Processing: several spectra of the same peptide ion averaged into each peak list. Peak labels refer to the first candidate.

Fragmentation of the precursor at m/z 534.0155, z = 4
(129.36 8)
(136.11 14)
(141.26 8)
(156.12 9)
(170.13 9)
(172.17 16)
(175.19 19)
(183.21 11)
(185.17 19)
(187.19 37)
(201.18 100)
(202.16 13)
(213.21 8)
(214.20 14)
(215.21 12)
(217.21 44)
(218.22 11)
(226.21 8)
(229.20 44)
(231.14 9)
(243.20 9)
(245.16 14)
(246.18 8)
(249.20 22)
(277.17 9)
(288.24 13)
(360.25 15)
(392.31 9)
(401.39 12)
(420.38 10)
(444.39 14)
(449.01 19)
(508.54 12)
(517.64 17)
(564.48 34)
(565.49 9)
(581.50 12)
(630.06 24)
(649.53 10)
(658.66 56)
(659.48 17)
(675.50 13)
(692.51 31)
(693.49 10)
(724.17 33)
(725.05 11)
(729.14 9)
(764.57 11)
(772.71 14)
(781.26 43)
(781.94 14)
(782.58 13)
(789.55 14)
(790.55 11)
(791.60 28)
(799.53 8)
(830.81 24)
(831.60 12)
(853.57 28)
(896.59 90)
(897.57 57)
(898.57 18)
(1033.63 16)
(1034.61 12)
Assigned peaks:
| m/z | ion |
|---|---|
| 175.19 | y1 +R |
| 288.24 | y2 +L |
| 444.39 | y4 +GV |
| 581.50 | y5 +H |
| 799.53 | y7 +SM |
| 896.59 | y8 +P |
| 449.01 | y8 2+ |
| 1033.63 | y9 +H |
| 517.64 | y9 2+ |
| 658.66 | y12 2+ +GPQ[Deamidated] |
| 724.17 | y13 2+ +M |
| 781.26 | y14 2+ +N |
| 229.20 | b2 +DL |
| 360.25 | b3 +M |
| 201.18 | a2 |
| 897.57 | y8 M+1 |
| 1034.61 | y9 M+1 |
Best match: DLMIVNMGPQ[Deamidated]HPSMHGVLR
ID confidence: weak
Next best: DLMIVN[Deamidated]MGPQHPSMHGVLR [weak]
Localization is not certain.

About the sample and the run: Sample source (organism): Zea mays. Dissociation method: HCD. Fragment tolerance: 0.5 m/z.